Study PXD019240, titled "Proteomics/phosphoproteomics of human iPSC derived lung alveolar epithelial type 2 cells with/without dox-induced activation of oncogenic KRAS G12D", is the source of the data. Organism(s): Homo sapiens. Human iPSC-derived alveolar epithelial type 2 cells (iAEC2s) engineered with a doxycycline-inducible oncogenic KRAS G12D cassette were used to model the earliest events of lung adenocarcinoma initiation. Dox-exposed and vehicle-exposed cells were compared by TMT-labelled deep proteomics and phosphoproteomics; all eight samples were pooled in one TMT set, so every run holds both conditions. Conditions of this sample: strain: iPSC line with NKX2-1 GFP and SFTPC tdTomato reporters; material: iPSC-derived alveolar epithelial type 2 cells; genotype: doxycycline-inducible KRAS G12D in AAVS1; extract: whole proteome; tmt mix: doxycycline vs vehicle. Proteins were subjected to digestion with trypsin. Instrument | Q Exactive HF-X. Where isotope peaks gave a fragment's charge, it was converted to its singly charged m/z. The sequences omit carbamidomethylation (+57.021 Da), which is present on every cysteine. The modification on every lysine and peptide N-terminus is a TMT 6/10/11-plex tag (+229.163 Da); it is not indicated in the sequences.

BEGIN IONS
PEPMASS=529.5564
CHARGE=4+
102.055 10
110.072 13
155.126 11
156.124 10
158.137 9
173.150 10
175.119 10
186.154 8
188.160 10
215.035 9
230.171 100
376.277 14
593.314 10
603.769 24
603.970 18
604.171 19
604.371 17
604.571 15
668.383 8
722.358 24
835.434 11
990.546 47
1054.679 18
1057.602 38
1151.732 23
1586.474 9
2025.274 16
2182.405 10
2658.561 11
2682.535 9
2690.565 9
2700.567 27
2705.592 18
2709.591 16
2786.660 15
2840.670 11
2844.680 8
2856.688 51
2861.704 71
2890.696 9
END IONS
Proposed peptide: SFEELEPPKHSK
Estimated confidence: high
Next best: none
PTMs: only the fixed ones
Formula: C88[13C]12H158N19[15N]3O27
Error: -0.7 ppm
Explained intensity: 29%
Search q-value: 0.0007
Order taken from the database: S1-E3, P8-S11
Matched peaks:
230.171  whole tag
722.358  b4
1151.732  y6
1054.679  y5
376.277  y1
110.072  H immonium
835.434  b5
593.314  b3
102.055  E immonium